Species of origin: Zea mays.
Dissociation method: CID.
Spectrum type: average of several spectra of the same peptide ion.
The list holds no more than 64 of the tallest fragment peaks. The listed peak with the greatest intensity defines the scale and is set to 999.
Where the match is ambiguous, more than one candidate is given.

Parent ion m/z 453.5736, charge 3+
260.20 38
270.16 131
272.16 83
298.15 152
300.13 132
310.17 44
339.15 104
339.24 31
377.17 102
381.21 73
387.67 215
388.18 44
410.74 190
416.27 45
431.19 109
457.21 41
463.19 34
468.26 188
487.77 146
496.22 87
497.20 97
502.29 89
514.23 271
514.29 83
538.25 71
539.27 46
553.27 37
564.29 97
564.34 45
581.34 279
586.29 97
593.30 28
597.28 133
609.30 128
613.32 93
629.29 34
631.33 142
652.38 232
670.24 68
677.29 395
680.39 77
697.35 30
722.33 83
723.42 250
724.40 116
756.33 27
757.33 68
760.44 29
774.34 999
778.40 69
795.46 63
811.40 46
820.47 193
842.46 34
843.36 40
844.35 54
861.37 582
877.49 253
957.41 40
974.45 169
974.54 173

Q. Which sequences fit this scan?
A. GLLTLSPYHSDR - 99%

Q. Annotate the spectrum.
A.
  339.15 y5 2+
  377.17 y3
  387.67 y6 2+
  431.19 y7 2+
  496.22 y4-H2O
  497.20 y4-NH3
  514.23 y4
  538.25 y9 2+
  677.29 y5
  756.33 y6-H2O
  757.33 y6-NH3
  774.34 y6
  843.36 y7-H2O
  844.35 y7-NH3
  861.37 y7
  957.41 y8-NH3
  974.45 y8